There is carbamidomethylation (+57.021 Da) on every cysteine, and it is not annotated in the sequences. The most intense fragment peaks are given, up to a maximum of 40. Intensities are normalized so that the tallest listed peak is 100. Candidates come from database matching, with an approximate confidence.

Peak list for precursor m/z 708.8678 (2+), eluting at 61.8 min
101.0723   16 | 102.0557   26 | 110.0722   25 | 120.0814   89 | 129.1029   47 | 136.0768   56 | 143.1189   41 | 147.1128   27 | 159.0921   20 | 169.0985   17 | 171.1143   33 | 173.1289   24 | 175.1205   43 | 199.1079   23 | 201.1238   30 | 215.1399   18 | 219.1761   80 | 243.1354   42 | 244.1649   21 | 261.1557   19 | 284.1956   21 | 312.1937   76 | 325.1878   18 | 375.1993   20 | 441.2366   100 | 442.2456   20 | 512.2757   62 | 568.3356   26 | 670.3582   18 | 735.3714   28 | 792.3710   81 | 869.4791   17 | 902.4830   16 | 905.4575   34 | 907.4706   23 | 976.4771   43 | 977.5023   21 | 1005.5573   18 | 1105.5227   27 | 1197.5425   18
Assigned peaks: {"147.1128": "y1", "261.1557": "y2", "375.1993": "y3", "792.3710": "y7", "905.4575": "y8", "976.4771": "y9", "1105.5227": "y10", "199.1079": "b2", "312.1937": "b3", "441.2366": "b4", "512.2757": "b5", "129.1029": "y1-18", "171.1143": "a2", "284.1956": "a3", "215.1399": "int LE-28", "243.1354": "int LE", "102.0557": "immonium E"}
Suggested sequence: [+27.9949]-AVLEALGSCLNNK
Assignment confidence: probable
Could also be: nothing close
Intensity explained: 50%; Bond coverage: 8 of 12; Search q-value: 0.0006; Protein's organism: Homo sapiens; Observed mass: 1415.721 Da; Residues the ladder does not order: A1-V2, G7-L10

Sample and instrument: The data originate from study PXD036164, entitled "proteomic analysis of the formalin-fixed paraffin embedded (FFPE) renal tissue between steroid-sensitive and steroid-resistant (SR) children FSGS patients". The sample was prepared from Homo sapiens. The sample: material: kidney biopsy, formalin-fixed paraffin-embedded; clinical group: focal segmental glomerulosclerosis (children). The sample was digested using trypsin. Spectra from Q Exactive HF, fragmentation method HCD.